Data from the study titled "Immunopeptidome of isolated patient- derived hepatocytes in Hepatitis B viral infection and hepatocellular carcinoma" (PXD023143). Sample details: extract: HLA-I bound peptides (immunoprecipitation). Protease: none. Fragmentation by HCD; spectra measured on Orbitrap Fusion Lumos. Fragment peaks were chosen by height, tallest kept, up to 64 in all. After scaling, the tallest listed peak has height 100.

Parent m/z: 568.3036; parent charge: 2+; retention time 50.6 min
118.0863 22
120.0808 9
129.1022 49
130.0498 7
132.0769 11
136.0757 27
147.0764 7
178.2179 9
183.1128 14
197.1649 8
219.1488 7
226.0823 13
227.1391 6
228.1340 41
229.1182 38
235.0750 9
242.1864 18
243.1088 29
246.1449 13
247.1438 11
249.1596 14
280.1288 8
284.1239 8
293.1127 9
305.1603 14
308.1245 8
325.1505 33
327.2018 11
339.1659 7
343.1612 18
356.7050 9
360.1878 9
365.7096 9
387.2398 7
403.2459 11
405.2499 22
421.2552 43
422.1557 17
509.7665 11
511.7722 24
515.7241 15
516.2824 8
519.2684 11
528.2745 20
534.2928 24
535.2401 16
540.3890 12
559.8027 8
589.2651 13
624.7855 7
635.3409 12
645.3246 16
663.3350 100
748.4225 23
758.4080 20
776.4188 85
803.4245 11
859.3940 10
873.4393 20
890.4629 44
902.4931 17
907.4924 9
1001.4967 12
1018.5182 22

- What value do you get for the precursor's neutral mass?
  Multiplying (m/z − 1.00728) by 2 gives a neutral mass of 1134.593 Da.

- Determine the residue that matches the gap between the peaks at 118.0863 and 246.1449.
  The spacing of 128.0586 matches glutamine (Q), whose residue mass is 128.0586.

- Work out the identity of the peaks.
  118.0863: y1+ +V, 246.1449: y2+ +Q, 360.1878: y3+ +N, 242.1864: b2+ +KL, 405.2499: b3+ +Y, 534.2928: b4+ +E, 663.3350: b5+ +E, 776.4188: b6+ +I, 890.4629: b7+ +N, 1018.5182: b8+ +Q, 509.7665: b8++, 228.1340: y2-H2O+, 229.1182: y2-NH3+, 343.1612: y3-NH3+, 387.2398: b3-H2O+, 516.2824: b4-H2O+, 645.3246: b5-H2O+, 758.4080: b6-H2O+, 873.4393: b7-NH3+, 1001.4967: b8-NH3+, 635.3409: a5+, 748.4225: a6+, 243.1088: internal NQ, 293.1127: internal YE, 422.1557: internal YEE, 535.2401: internal LYEE, 136.0757: imm Y

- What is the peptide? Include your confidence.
  KLYEEINQV
P(correct): 0.99
Next best: none in contention

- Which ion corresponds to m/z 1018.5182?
  You are looking at b8+ at m/z 1018.5182, which corresponds to the first 8 residues (KLYEEINQ), charge 1+.

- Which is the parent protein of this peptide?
  Cytochrome P450 20A1 (CYP20A1, Q6UW02), residues 301 to 309.

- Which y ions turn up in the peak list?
  y1, y2 and y3.

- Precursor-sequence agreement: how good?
  Compared with the calculated m/z (568.3033), the error amounts to +0.5 ppm.